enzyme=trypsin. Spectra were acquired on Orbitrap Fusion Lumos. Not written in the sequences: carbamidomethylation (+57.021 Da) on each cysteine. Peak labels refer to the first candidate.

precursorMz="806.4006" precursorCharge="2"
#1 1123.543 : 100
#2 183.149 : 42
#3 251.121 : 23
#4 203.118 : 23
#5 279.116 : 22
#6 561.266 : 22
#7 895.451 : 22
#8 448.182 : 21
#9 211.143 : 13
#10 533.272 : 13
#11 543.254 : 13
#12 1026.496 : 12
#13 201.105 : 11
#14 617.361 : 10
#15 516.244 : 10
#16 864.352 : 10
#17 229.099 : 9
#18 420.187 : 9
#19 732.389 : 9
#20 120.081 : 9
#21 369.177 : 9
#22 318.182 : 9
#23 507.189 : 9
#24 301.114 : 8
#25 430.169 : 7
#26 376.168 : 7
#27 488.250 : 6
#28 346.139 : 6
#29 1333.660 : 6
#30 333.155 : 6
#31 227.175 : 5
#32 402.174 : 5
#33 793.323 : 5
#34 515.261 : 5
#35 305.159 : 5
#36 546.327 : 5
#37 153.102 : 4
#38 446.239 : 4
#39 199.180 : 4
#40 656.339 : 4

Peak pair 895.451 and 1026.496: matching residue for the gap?
Spacing 131.045 -> methionine (M), residue mass 131.040.

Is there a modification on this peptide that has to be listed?
No, none to report.

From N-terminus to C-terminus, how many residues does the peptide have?
14 amino acid residues.

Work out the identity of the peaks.
120.081 (imm(F)) | 183.149 (int(PI-CO)) | 201.105 (int(MP-CO)) | 211.143 (int(PI)) | 229.099 (int(MP)) | 251.121 (a2+) | 279.116 (b2+) | 376.168 (b3+) | 507.189 (int(PMYD)) | 546.327 (y5+) | 617.361 (y6+) | 732.389 (y7+) | 895.451 (y8+) | 1026.496 (y9+) | 1123.543 (y10+)

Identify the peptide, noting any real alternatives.
FMPIPMYDASQALK
Probability correct: 0.99

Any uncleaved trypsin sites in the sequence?
Count: 0.

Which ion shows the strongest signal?
mz=1123.543; ion=y10+; description=the last 10 residues (PMYDASQALK), charge 1+

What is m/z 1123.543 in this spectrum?
m/z 1123.543 is labelled y10+, which refers to the last 10 residues (PMYDASQALK), charge 1+.